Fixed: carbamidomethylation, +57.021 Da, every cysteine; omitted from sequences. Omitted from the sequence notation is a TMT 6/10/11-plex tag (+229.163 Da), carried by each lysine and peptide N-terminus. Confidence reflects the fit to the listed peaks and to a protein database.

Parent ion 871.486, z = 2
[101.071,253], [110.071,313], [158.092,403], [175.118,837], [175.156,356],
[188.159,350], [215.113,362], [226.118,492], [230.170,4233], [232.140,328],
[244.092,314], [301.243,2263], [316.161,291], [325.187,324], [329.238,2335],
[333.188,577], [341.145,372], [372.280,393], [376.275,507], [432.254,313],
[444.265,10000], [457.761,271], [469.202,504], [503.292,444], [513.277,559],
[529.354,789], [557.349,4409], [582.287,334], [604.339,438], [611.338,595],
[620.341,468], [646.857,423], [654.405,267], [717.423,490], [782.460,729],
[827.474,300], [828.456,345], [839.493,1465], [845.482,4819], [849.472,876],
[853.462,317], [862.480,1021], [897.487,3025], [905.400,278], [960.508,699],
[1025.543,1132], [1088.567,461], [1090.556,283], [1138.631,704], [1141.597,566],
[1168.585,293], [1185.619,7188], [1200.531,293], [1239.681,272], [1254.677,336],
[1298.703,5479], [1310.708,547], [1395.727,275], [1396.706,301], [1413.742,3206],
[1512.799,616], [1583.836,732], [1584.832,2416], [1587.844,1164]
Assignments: y1 +R 175.12, y2 +G 232.14, y3 +T 333.19, y4 +V 432.25, y5 +A 503.29, y6 +T 604.34, y7 +L 717.42, y8 +Q 845.48, y9 +D 960.51, y10 +Q 1088.57, y11 +P 1185.62, y12 +L 1298.70, y13 +D 1413.74, b1 +V 329.24, b2 +D 444.27, b3 +L 557.35, b4 +P 654.41, b5 +Q 782.46, b6 +D 897.49, b7 +Q 1025.54, b8 +L 1138.63, b9 +T 1239.68, b10 +A 1310.71, y1-NH3 158.09, y2-NH3 215.11, y3-NH3 316.16, y8-H2O 827.47, y8-NH3 828.46, y11-NH3 1168.59, y13-H2O 1395.73, y13-NH3 1396.71, a1 301.24, a3 529.35, parent-H2O++ 862.48, internal-PQ 226.12, internal-QD 244.09, internal-PQD 341.15, internal-PQDQ 469.20, internal-PQDQL 582.29, Imm-Q 101.07, intact tag 230.17
Peptide call: VDLPQDQLTAVTGR (99%)
Mods: only the fixed ones
Formula: C72[13C]4H129N20[15N]O25
Calculated mass: 1740.9573 Da
Share of listed intensity explained: 82%
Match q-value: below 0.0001
Protein match: Malate dehydrogenase, mitochondrial (MDH2, K0J107)
Protein positions: 216-229
Taxon: Felis catus
Observed mass: 1740.957 Da
Residues the ladder does not order: none

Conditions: This sample is of Felis catus origin. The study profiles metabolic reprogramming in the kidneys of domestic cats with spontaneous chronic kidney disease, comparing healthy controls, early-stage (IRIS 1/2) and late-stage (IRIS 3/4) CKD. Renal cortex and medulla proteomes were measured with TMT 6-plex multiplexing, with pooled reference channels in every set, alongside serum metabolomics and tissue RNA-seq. The sample: material: kidney medulla. Digest: trypsin. The spectra were recorded on Orbitrap Fusion Lumos.